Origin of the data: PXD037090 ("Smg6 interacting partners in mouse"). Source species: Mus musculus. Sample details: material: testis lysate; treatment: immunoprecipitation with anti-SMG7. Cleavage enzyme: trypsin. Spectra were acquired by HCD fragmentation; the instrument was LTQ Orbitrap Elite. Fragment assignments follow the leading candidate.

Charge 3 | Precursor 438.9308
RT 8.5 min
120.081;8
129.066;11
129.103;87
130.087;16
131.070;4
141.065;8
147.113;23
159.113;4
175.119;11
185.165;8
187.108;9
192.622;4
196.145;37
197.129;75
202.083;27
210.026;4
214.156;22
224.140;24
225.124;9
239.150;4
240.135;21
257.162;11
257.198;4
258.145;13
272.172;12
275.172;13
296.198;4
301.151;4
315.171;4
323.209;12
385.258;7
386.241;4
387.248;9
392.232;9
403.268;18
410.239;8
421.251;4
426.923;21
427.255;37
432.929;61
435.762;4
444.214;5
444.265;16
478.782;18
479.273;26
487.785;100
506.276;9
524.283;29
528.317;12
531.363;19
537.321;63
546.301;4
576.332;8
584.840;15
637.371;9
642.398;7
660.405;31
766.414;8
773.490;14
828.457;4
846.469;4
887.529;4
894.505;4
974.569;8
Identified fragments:
m/z 147.113: y1
m/z 275.172: y2
m/z 403.268: y3
m/z 531.363: y4
m/z 660.405: y5
m/z 773.490: y6
m/z 387.248: y6 2+
m/z 887.529: y7
m/z 444.265: y7 2+
m/z 974.569: y8
m/z 487.785: y8 2+
m/z 537.321: y9 2+
m/z 584.840: b10 2+
m/z 129.103: y1-H2O
m/z 130.087: y1-NH3
m/z 257.162: y2-H2O
m/z 258.145: y2-NH3
m/z 385.258: y3-H2O
m/z 386.241: y3-NH3
m/z 642.398: y5-H2O
m/z 478.782: y8-H2O 2+
m/z 479.273: y8-NH3 2+
m/z 528.317: y9-H2O 2+
m/z 224.140: b2-H2O
m/z 225.124: b2-NH3
m/z 323.209: b3-H2O
m/z 410.239: b4-H2O
m/z 524.283: b5-H2O
m/z 637.371: b6-H2O
m/z 766.414: b7-H2O
m/z 894.505: b8-H2O
m/z 214.156: a2
m/z 432.929: parent-H2O 3+
m/z 159.113: internal-VS-CO
m/z 187.108: internal-VS
m/z 202.083: internal-SN
m/z 257.198: internal-KK
m/z 301.151: internal-VSN
Candidate peptides: {"QIVSNLEKKQK": 0.50, "QLVSNLEKKQK": 0.50}
Observed mass: 1313.771 Da